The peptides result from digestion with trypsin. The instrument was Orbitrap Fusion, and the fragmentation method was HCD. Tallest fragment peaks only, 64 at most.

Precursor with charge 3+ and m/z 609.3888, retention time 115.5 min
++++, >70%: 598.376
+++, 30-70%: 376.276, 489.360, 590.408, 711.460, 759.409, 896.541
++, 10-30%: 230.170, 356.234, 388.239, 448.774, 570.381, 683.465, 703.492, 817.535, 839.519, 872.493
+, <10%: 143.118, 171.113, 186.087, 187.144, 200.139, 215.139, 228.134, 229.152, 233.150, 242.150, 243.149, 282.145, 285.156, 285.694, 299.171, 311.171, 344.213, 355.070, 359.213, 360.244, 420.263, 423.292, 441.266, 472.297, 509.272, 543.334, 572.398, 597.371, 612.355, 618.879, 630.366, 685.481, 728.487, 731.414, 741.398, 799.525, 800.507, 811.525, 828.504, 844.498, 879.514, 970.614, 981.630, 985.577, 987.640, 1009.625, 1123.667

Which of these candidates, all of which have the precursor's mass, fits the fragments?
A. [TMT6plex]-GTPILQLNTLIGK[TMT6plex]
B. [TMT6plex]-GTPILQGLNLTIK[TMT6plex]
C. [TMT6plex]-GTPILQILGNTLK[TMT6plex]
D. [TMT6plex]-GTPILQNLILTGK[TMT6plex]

Answer: B ([TMT6plex]-GTPILQGLNLTIK[TMT6plex]). Matched b and y ions stand at 6 for A, 13 for B, 8 for C and 6 for D.

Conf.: secure
Peak assignments:
143.118 int(GL-CO)
171.113 int(GL)
186.087 int(QG)
187.144 int(LT-CO)
200.139 int(LN-CO)
215.139 int(LT)
228.134 int(LN)
230.170 whole tag
242.150 int(LQ)
285.156 int(GLN)
299.171 int(LQG)
360.244 a2
376.276 y1
388.239 b2
489.360 y2
570.381 a4
572.398 y3-H2O
590.408 y3
598.376 b4
683.465 a5
685.481 y4-H2O
703.492 y4
711.460 b5
799.525 y5-H2O
800.507 y5-NH3
811.525 a6
817.535 y5
839.519 b6
879.514 b7-NH3
896.541 b7
970.614 y7-NH3
981.630 a8
987.640 y7
1009.625 b8
1123.667 b9